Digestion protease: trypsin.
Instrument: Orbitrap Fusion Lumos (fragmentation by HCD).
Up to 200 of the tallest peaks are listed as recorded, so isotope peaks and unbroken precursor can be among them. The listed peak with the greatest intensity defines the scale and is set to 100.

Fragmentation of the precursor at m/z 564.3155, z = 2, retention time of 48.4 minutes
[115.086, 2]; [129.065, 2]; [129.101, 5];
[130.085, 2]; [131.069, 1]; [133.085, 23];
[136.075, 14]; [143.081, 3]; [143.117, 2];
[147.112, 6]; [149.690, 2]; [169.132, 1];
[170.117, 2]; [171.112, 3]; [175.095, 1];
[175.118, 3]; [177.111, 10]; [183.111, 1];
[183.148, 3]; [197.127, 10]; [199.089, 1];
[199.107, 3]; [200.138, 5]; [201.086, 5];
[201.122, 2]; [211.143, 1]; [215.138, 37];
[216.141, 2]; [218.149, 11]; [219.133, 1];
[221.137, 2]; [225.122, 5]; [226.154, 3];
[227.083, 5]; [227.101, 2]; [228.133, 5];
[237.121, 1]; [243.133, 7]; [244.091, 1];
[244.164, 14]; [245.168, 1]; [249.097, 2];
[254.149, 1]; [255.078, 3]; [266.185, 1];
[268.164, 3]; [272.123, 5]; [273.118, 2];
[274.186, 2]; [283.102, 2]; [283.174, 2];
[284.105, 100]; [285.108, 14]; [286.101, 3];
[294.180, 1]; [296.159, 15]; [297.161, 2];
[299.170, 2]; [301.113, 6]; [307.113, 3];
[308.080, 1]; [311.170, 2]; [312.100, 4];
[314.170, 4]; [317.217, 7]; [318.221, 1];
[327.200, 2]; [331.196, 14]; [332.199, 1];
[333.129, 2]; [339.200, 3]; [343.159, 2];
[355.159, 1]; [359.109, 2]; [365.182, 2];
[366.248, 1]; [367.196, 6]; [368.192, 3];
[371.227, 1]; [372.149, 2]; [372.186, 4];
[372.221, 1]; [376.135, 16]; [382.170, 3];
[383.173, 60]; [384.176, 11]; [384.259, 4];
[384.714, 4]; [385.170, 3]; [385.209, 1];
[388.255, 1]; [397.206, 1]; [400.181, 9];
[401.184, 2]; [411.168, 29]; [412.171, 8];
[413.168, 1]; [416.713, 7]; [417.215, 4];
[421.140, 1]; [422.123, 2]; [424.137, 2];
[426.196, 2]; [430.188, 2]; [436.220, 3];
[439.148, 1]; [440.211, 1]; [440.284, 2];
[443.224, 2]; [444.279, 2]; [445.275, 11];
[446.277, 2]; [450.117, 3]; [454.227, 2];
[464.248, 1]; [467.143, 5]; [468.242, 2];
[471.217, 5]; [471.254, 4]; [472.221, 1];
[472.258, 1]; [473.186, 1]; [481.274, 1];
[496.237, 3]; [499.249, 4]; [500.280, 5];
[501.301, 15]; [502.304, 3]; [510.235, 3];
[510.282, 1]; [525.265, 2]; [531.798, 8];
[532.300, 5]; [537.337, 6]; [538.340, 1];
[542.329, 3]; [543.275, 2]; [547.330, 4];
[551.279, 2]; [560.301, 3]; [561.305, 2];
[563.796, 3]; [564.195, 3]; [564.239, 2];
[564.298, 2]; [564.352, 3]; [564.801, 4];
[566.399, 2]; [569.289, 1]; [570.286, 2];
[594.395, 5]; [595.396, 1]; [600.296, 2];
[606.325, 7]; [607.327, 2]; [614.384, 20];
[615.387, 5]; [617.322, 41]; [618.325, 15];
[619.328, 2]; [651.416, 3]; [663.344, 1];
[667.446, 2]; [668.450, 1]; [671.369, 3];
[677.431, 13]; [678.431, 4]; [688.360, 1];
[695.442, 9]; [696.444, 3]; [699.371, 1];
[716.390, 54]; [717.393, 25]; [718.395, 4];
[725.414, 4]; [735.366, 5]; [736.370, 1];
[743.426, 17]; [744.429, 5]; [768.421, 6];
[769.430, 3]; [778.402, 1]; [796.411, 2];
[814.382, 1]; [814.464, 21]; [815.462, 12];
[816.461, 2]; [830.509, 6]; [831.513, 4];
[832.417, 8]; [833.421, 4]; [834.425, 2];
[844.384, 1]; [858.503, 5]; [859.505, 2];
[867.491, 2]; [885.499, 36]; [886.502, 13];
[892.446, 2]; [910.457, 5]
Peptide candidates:
1. EIAAELGLSPK 99%
Calculated monoisotopic mass: 1126.6234 Da
Error: -6.2 ppm
Backbone bonds with an ion: 9 of 10
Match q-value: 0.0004
Observed mass: 1126.616 Da
Residues the ladder does not order: E1-I2
Ions assigned: 147.112 -> y1, 244.164 -> y2, 331.196 -> y3, 444.279 -> y4, 501.301 -> y5, 614.384 -> y6, 743.426 -> y7, 814.464 -> y8, 885.499 -> y9, 243.133 -> b2, 314.170 -> b3, 385.209 -> b4, 129.101 -> y1-18, 130.085 -> y1-17, 226.154 -> y2-18, 725.414 -> y7-18, 867.491 -> y9-18, 225.122 -> b2-18, 296.159 -> b3-18, 367.196 -> b4-18, 496.237 -> b5-18, 215.138 -> a2, 272.123 -> int AAE, 371.227 -> int LGLS, 216.141 -> a2+i, 245.168 -> y2+i, 297.161 -> b3-18+i, 332.199 -> y3+i, 502.304 -> y5+i, 615.387 -> y6+i, 744.429 -> y7+i, 815.462 -> y8+i, 816.461 -> y8+2i, 886.502 -> y9+i